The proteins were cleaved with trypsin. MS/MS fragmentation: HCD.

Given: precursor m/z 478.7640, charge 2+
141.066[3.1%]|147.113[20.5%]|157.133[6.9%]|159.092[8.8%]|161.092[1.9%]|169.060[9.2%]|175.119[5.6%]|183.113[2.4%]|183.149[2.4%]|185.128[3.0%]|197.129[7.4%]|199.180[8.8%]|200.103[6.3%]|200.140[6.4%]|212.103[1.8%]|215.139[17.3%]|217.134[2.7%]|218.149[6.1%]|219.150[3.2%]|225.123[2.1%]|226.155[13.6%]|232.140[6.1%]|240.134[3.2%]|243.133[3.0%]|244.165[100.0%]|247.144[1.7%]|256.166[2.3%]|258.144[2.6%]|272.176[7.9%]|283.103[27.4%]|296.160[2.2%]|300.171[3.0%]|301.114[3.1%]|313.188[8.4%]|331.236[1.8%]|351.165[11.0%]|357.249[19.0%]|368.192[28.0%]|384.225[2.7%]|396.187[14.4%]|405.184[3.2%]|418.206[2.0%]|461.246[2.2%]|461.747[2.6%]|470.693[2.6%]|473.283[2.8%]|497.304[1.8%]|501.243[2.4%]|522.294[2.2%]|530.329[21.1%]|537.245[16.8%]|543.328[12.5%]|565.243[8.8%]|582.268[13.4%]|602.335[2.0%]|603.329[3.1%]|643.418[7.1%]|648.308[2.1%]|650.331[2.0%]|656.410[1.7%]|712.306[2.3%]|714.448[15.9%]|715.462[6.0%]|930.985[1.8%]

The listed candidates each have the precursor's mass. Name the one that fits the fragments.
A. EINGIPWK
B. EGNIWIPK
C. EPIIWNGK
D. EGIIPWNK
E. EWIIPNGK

Selected: B, EGNIWIPK. Match counts for b and y ions: 3 for A, 6 for B, 1 for C, 1 for D and 1 for E.

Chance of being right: 99%
Interpreted peaks: 147.113 [y1], 159.092 [W immonium], 169.060 [b2-H2O], 226.155 [y2-H2O], 244.165 [y2], 272.176 [internal-IW-CO], 283.103 [b3-H2O], 300.171 [internal-IW], 301.114 [b3], 357.249 [y3], 396.187 [b4-H2O], 543.328 [y4], 582.268 [b5-H2O], 656.410 [y5]